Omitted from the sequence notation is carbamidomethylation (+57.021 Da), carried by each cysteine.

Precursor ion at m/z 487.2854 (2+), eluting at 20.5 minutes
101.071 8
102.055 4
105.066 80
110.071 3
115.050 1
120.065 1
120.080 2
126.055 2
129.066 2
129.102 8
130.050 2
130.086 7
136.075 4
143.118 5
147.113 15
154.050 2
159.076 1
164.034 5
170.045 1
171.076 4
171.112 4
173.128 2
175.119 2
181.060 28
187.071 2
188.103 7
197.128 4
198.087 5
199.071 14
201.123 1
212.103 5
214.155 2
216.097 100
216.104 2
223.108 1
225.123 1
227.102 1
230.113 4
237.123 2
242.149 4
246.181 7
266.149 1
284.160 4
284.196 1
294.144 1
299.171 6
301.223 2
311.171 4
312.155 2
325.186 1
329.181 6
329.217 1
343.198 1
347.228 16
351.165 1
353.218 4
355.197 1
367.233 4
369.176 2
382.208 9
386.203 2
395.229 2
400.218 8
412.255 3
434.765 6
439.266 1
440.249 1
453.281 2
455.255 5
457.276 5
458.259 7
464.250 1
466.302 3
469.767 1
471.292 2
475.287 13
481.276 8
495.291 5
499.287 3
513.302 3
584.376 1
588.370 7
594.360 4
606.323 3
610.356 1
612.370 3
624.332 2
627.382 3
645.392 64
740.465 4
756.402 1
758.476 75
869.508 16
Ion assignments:
- y1 +K, 147.113
- y2 +V, 246.181
- y3 +T, 347.228
- y4 +Q, 475.287
- y5 +I, 588.370
- y6 +G, 645.392
- y7 +L, 758.476
- b2 +SQ, 216.097
- b3 +L, 329.181
- b4 +G, 386.203
- b5 +I, 499.287
- y1-18, 129.102
- y1-17, 130.086
- y3-18, 329.217
- y4-18, 457.276
- y4-17, 458.259
- y6-18, 627.382
- y7-18, 740.465
- y8-17, 869.508
- y8-18(2+), 434.765
- b2-18, 198.087
- b2-17, 199.071
- b3-18, 311.171
- b3-17, 312.155
- b4-17, 369.176
- b5-18, 481.276
- a2, 188.103
- a5, 471.292
- LG-28 internal, 143.118
- LG internal, 171.112
- TV-28 internal, 173.128
- TV internal, 201.123
- QT-18 internal, 212.103
- QL-28 internal, 214.155
- QT internal, 230.113
- QL internal, 242.149
- LGI internal, 284.196
- QLG internal, 299.171
- IQT-18 internal, 325.186
- IQT internal, 343.198
- GIQT internal, 400.218
- QLGI internal, 412.255
- Imm-Q, 101.071
Peptide candidates:
1. SQLGIQTVK, 99%
Modifications: none
Theoretical neutral mass: 972.5604 Da
Share of listed intensity explained: 68%
Backbone bonds with an ion: 7 of 8
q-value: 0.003
Taxon: Mus musculus
Precursor neutral mass: 972.556 Da
Order not shown by the fragments: S1-Q2

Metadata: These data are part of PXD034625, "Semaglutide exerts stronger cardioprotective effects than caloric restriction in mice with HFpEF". Taxonomy: Mus musculus. Proteins were digested with trypsin. Fragmentation = HCD.